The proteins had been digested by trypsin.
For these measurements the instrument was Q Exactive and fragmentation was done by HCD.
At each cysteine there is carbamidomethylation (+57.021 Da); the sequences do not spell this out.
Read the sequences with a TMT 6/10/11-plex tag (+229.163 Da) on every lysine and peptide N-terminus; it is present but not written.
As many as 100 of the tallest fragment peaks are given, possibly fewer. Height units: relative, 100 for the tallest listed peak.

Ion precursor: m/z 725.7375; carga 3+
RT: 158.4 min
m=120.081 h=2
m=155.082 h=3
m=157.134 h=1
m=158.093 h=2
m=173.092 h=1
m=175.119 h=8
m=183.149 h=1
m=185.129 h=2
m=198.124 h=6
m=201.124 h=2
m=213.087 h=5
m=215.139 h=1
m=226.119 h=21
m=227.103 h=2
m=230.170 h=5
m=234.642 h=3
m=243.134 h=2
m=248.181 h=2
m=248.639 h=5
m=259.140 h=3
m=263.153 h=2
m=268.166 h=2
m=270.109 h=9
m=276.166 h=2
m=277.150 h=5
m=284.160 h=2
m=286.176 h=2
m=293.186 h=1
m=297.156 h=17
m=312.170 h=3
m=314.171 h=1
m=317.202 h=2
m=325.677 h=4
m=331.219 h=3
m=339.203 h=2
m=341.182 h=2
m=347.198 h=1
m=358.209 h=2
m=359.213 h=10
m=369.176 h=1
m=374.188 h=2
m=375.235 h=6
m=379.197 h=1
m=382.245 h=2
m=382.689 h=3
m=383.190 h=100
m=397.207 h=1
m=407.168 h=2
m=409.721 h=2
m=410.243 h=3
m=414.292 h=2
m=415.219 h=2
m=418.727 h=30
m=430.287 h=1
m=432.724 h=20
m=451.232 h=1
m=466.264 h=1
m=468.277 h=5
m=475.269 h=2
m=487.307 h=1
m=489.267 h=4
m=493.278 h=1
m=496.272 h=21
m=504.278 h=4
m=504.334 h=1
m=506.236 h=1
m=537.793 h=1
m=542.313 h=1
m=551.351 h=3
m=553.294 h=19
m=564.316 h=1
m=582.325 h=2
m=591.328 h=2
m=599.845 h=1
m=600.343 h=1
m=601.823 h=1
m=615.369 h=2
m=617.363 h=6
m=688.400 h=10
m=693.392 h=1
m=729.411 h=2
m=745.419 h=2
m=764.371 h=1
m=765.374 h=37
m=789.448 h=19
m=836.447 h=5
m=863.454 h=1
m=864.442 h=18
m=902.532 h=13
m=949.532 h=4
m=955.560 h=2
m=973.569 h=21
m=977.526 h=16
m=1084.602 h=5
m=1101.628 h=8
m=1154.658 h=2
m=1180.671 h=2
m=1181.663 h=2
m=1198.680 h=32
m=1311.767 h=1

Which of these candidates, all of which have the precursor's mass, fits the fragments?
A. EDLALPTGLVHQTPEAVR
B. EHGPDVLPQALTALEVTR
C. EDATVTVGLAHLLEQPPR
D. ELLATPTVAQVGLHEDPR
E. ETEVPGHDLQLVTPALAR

Select B (EHGPDVLPQALTALEVTR). b and y ions with a match: 3 for A, 27 for B, 2 for C, 3 for D and 2 for E.

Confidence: confident
Ion assignments: internal GP 155.08 | internal AL-CO 157.13 | y1-NH3 158.09 | internal TA 173.09 | y1 175.12 | internal AL 185.13 | internal PQ-CO 198.12 | internal VT 201.12 | internal PD 213.09 | internal LT 215.14 | internal PQ 226.12 | tag ion 230.17 | internal LE 243.13 | b2++ 248.64 | y2-NH3 259.14 | internal ALT-H2O 268.17 | internal GPD 270.11 | y2 276.17 | b3++ 277.15 | internal ALT 286.18 | internal PQA 297.16 | internal ALE 314.17 | b4++ 325.68 | a1 331.22 | internal LPQ 339.20 | y3-NH3 358.21 | b1 359.21 | internal GPDV 369.18 | b5-H2O++ 374.19 | y3 375.24 | b5++ 383.19 | internal HGPD 407.17 | internal LPQA 410.24 | internal TALE 415.22 | b6++ 432.72 | a2 468.28 | b7++ 489.27 | b2 496.27 | y4 504.28 | b8++ 537.79 | y10-H2O++ 542.31 | b3 553.29 | internal PQALTA 582.33 | y11-NH3++ 591.33 | y11++ 599.85 | y11++ 13C 600.34 | b9++ 601.82 | y5 617.36 | y6 688.40 | b5 765.37 | y7 789.45 | a6 836.45 | b6 864.44 | y8 902.53 | a7 949.53 | y9-H2O 955.56 | y9 973.57 | b7 977.53 | y10-NH3 1084.60 | y10 1101.63 | y11-H2O 1180.67 | y11-NH3 1181.66 | y11 1198.68 | y12 1311.77